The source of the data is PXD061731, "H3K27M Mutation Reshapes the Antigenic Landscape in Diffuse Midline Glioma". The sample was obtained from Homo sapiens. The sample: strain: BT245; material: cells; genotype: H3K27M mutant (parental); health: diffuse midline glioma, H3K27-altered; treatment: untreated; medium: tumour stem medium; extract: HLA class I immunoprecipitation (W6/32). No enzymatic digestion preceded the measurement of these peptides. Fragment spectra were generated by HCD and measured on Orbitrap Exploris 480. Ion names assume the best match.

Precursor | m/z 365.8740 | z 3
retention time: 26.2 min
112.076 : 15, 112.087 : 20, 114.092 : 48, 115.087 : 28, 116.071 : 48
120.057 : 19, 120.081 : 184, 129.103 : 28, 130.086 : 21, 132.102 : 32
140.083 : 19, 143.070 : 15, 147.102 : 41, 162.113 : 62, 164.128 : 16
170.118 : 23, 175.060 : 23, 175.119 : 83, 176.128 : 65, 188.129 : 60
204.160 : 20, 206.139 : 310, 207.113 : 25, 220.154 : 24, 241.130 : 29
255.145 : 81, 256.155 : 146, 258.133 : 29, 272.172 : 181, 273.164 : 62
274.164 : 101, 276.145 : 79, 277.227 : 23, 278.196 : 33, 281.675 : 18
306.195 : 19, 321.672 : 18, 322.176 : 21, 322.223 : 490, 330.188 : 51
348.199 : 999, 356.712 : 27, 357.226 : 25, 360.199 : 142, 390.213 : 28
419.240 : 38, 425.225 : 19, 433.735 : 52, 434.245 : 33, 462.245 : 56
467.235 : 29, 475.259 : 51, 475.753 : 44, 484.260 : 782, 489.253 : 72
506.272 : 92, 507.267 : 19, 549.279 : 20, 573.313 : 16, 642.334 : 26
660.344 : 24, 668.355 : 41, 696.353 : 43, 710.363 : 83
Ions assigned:
484.260  y8++
120.081  Imm-F
272.172  y2
360.199  prec-NH3+++
506.272  y4
710.363  y6
175.119  y1
255.145  y2-NH3
462.245  TRGF internal
433.735  y7++
475.259  y8-H2O++
330.188  b6-H2O++
419.240  y3
660.344  b6-NH3
112.087  Imm-R-NH3
425.225  y7-NH3++
573.313  b5-NH3
Hits:
1. KTRGFSFPR - very strong
Modified residues: none
Monoisotopic mass: 1094.5985 Da
Error: +1.5 ppm
Share of listed intensity explained: 36%
Cleavages seen: 7 of 8
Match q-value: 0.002
Species: Homo sapiens
Stretches of unproven order: G4-F5